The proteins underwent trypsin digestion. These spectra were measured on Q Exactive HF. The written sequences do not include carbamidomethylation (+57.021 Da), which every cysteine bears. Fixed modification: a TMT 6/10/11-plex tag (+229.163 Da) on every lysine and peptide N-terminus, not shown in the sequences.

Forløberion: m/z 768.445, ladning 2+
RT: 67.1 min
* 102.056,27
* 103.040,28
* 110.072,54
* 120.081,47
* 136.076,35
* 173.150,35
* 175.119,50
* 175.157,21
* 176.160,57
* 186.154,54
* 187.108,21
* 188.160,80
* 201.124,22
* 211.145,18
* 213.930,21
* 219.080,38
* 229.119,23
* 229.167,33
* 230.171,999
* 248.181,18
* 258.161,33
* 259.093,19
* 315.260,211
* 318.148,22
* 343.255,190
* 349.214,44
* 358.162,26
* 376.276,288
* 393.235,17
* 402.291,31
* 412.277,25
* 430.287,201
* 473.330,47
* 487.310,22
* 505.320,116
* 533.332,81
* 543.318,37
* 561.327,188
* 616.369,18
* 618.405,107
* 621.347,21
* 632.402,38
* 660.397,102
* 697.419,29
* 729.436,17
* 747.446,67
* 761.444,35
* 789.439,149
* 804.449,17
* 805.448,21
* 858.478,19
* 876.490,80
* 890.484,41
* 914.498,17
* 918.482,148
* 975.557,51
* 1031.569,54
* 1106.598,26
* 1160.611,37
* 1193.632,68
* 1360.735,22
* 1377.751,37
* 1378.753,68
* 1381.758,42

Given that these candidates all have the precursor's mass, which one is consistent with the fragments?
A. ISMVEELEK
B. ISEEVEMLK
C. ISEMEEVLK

A, i.e. ISMVEELEK. Count of matched b and y ions: 16 for A, 6 for B and 6 for C.

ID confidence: very high
Fragment matches: 230.171: whole tag, 376.276: y1, 315.260: a1, 430.287: b2, 343.255: b1, 561.327: b3, 789.439: b5, 918.482: b6, 505.320: y2, 618.405: y3, 660.397: b4, 533.332: a3, 876.490: y5, 1193.632: y8, 747.446: y4, 1031.569: b7, 975.557: y6, 890.484: a6, 632.402: a4, 219.080: internal-SM, 543.318: b3-H2O, 1160.611: b8, 761.444: a5, 402.291: a2, 102.056: imm E, 358.162: internal-VEE, 1106.598: y7, 412.277: b2-H2O, 229.119: internal-VE, 487.310: y2-H2O, 201.124: internal-VE-CO, 318.148: internal-SMV, 259.093: internal-EE, 858.478: y5-H2O, 729.436: y4-H2O